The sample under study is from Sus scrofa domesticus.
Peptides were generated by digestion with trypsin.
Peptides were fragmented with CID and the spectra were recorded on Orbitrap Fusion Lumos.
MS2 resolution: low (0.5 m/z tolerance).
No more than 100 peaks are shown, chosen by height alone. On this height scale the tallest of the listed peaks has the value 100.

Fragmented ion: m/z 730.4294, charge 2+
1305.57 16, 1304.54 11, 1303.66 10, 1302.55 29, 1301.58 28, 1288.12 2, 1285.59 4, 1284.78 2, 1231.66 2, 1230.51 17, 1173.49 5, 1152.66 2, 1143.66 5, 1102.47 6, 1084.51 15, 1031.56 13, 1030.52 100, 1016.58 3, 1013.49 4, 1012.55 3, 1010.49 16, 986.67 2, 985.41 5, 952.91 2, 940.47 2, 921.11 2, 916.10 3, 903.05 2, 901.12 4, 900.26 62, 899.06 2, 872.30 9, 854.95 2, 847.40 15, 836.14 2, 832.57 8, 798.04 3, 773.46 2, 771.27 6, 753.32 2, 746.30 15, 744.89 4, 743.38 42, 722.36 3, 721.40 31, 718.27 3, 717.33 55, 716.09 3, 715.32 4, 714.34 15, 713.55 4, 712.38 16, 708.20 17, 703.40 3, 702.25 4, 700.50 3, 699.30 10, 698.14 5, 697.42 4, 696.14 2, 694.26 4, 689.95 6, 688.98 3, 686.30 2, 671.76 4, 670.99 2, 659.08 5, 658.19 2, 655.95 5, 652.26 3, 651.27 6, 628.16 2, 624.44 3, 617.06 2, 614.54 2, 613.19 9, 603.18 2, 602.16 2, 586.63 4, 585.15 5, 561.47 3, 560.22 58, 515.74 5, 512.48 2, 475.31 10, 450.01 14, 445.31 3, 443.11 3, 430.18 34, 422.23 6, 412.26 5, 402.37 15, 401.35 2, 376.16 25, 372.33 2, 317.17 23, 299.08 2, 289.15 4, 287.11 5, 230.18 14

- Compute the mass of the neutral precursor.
  Applying (m/z − 1.00728) × 2 yields 1458.844 Da.

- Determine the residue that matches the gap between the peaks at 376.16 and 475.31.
  Gap: 99.15 | Match: valine (V) | Residue mass: 99.07

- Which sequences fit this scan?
  [TMT6plex]-SIPTDNQVK[TMT6plex], probability 0.99

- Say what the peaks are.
  376.16 → y(1)
475.31 → y(2)
717.33 → y(4)
1030.52 → y(7)
515.74 → y(7)²⁺
1143.66 → y(8)
317.17 → b(1)
430.18 → b(2)
743.38 → b(5)
985.41 → b(7)
1084.51 → b(8)
1012.55 → y(7)-H2O
1013.49 → y(7)-NH3
412.26 → b(2)-H2O
289.15 → a(1)
402.37 → a(2)
721.40 → precursor-H2O²⁺
718.27 → y(4)+i
1031.56 → y(7)+i

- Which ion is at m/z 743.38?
  The ion observed at m/z 743.38 is b(5). It represents the first 5 residues (SIPTD), charge 1+.

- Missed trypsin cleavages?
  No.

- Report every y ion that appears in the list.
  y1, y2, y4, y7 and y8.